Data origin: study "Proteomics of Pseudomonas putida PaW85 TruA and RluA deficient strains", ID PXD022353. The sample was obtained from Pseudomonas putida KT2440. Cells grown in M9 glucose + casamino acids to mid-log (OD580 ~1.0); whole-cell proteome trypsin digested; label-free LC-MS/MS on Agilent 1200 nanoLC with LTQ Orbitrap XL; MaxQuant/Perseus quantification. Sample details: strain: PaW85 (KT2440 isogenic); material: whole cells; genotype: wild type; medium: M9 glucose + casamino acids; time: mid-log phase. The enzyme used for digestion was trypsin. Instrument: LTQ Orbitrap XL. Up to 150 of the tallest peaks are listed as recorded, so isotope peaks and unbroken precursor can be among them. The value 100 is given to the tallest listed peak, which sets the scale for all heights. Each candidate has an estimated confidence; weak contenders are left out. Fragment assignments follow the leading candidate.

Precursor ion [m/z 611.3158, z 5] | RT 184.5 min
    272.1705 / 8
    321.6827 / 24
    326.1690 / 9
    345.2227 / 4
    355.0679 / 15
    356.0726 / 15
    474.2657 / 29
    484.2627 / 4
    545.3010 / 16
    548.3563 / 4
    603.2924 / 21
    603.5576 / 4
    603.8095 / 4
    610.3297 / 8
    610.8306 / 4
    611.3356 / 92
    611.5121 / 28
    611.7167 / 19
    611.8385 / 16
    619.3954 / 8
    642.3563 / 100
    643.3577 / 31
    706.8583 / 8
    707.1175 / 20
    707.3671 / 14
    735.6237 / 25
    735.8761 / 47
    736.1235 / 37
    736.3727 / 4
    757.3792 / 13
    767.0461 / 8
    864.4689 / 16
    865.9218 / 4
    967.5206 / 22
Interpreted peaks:
345.2227 y3 +VAR
474.2657 y4 +E
545.3010 y5 +A
642.3563 y6 +P
321.6827 y6++
757.3792 y7 +D
967.5206 y9 +PL
484.2627 y9++
865.9218 b14++
326.1690 int. PLD
643.3577 y6 isotope
Peptide candidates:
1. LDSDRELQHWLHAELNKPLDPAEVAR	fairly confident
Modified residues: none
Chemical formula: C134H210N40O42
Monoisotopic mass: 3051.5526 Da
Share of listed intensity explained: 38%
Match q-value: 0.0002
Protein match: Tellurite resistance TerB family protein (PP_1487, Q88MT1)
Position in protein: 145-170
Neutral mass: 3051.543 Da
Residues the ladder does not order: L1-E14, L15-K17, P18-L19, V24-R26